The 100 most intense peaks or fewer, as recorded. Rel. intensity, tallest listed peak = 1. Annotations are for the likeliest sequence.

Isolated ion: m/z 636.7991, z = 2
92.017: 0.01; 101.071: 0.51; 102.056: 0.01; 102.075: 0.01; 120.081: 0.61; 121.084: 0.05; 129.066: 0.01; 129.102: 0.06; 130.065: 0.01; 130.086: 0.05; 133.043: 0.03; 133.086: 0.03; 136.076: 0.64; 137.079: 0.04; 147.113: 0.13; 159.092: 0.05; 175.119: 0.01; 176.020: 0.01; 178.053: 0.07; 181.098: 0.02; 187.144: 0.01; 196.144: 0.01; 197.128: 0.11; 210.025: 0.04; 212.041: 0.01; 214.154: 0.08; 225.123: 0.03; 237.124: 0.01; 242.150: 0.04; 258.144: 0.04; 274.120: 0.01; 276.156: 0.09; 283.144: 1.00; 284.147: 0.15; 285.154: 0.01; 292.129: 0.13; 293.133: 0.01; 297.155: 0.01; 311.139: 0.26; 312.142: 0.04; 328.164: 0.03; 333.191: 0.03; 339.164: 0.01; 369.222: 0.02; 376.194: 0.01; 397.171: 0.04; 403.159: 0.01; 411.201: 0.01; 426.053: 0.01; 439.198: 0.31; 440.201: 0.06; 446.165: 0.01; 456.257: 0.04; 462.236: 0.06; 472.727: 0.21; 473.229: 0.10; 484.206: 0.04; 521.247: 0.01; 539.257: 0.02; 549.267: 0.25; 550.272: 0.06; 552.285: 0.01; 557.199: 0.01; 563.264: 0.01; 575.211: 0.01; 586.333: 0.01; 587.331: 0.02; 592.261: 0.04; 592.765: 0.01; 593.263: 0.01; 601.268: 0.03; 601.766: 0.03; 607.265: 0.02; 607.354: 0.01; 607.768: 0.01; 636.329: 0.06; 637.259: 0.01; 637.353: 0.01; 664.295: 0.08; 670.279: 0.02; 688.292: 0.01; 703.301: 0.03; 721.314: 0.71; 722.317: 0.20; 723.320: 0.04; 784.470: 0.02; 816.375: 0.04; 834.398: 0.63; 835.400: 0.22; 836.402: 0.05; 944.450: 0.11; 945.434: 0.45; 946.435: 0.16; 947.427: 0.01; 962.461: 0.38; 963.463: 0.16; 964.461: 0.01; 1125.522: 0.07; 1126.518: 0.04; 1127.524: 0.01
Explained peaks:
a(2) 283.144
y(6) 721.314
Imm-Y 136.076
y(7) 834.398
Imm-F 120.081
Imm-Q 101.071
y(8)-NH3 945.434
y(8) 962.461
b(3) 439.198
b(2) 311.139
y(4) 549.267
y(7) iso1 835.400
y(8)-H2O++ 472.727
y(6) iso1 722.317
y(8)-NH3 iso1 946.435
y(8) iso1 963.463
a(2) iso1 284.147
int(YQ) 292.129
y(1) 147.113
y(8)-H2O 944.450
y(8)-H2O++ iso1 473.229
y(2) 276.156
y(5) 664.295
int(QI-CO) 214.154
y(9) 1125.522
b(3) iso1 440.201
y(3) 462.236
y(4) iso1 550.272
y(1)-H2O 129.102
Imm-W 159.092
y(7) iso2 836.402
Imm-F iso1 121.084
y(1)-NH3 130.086
Imm-Y iso1 137.079
y(2)-H2O 258.144
y(6) iso2 723.320
int(QI) 242.150
b(2) iso1 312.142
y(9) iso1 1126.518
y(6)-H2O 703.301
int(SWE) 403.159
Imm-E 102.056
int(YQ) iso1 293.133
y(8) iso2 964.461
a(2) iso2 285.154
b(4) 552.285
a(3) 411.201
y(9) iso2 1127.524
int(GDSW) 446.165
Imm-Q iso1 102.075
y(9)++ 563.264
int(SW) 274.120
Rank 1: FYQIGDSWEK
Posterior probability: 99%
Monoisotopic mass: 1271.5823 Da
Precursor mass error: +1.1 ppm
Explained intensity: 88%
Bond coverage: 9 of 9
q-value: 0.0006
Precursor neutral mass: 1271.584 Da
Termini: one end was not made by the enzyme
Residues whose order the peaks leave open: none

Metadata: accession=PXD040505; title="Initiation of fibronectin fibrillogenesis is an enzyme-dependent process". The sample was taken from Homo sapiens. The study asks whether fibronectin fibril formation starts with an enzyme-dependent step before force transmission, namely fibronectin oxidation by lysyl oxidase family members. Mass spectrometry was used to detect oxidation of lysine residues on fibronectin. Proteins reduced with DTT, alkylated with iodoacetamide, trypsin digested in solution or in gel; C18 desalting; reverse-phase nanoLC on a Reprosil capillary; Q Exactive Plus or HF, positive mode, top 10 or top 18 HCD; MaxQuant or Andromeda search with lysine oxidation as a variable modification. Enzyme: trypsin. The technique used to fragment the peptides was HCD.